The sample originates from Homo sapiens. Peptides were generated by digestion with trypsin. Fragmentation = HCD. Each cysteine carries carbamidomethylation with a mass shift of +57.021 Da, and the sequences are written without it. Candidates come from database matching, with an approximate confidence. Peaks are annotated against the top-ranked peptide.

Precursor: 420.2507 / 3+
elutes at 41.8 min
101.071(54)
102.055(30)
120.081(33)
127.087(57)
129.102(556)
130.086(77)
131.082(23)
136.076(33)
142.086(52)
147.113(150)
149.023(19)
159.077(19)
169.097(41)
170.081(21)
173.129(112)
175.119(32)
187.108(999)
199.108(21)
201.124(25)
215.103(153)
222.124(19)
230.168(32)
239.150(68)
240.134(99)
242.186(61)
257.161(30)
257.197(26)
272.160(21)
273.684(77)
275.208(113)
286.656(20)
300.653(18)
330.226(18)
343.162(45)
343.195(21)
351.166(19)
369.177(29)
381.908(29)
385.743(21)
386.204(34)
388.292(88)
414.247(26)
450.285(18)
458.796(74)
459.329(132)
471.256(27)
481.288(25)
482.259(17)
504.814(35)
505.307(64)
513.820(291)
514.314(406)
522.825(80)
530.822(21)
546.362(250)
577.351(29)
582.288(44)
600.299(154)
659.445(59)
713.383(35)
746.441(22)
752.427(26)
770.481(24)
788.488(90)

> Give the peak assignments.
a2 = 187.108; y1-H2O = 129.102; y9-NH3++ = 514.314; y9-H2O++ = 513.820; y5 = 546.362; b5 = 600.299; b2 = 215.103; y1 = 147.113; y4 = 459.329; y2 = 275.208; LS-CO internal = 173.129; y7 = 788.488; y3 = 388.292; y9++ = 522.825; y1-NH3 = 130.086; y5++ = 273.684; y8++ = 458.796; LK internal = 242.186; y6 = 659.445; Imm-Q = 101.071; b3 = 343.162; b5-H2O = 582.288; b6 = 713.383; QKE internal = 386.204; y4++ = 230.168; QK internal = 257.161; Imm-E = 102.055; y10+++ = 381.908; b4 = 471.256; y2-H2O = 257.197; prec-H2O+++ = 414.247; LS internal = 201.124; y7-H2O = 770.481; SA-CO internal = 131.082; y7-H2O++ = 385.743; LSA internal = 272.160; SA internal = 159.077; y6++ = 330.226; y8-NH3++ = 450.285; b5++ = 300.653

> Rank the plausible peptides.
DVQKELSALKK 99%